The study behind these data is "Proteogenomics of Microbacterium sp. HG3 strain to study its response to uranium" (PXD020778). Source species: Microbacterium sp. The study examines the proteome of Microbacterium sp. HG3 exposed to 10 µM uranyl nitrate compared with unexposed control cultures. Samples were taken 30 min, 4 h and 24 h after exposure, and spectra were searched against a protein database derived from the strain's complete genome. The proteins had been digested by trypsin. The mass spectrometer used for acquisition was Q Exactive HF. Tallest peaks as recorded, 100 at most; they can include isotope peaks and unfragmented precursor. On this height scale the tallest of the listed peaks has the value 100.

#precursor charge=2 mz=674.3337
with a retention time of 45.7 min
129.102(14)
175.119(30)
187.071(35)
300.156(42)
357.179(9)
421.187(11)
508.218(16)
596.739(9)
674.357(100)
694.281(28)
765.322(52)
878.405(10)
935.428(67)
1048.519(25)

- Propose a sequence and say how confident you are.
  GEILGLAGESGC[Carbamidomethyl]GK
Estimated probability: 0.95

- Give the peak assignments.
  y4 (421.187), y5 (508.218), y7 (694.281), y8 (765.322), y9 (878.405), y10 (935.428), y11 (1048.519), b2 (187.071), b3 (300.156), y1-H2O (129.102)

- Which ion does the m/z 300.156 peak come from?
  The peak at m/z 300.156 is b3: the first 3 residues (GEI), charge 1+.